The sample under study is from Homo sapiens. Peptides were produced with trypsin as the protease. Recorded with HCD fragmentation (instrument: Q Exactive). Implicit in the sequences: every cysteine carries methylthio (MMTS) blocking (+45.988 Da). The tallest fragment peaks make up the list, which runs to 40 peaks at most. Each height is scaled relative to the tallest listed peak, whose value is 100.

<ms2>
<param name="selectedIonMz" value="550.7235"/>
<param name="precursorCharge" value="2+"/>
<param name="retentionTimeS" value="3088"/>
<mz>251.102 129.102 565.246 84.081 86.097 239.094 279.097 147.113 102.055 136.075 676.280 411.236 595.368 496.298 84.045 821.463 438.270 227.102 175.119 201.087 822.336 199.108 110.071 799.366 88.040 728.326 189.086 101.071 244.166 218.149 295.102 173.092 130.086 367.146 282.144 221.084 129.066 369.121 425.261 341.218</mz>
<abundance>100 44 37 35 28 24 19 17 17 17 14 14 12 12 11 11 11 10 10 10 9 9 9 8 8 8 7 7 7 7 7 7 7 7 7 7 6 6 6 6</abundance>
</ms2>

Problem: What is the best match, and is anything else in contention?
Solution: DYEQPTCAK (0.99)

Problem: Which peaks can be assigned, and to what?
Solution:
  147.113 y1
  218.149 y2
  367.146 y3
  565.246 y5
  279.097 b2
  129.102 y1-H2O
  130.086 y1-NH3
  676.280 y6-NH3
  88.040 a1
  251.102 a2
  199.108 int. PT
  84.045 immonium E-H2O
  84.081 immonium K-NH3
  101.071 immonium Q
  102.055 immonium E
  136.075 immonium Y
Probably co-isolated: DTGKTPVEPEVAIHR (3+), giving y1 175.119, y3 425.261, y4 496.298, y5 595.368, y7 821.463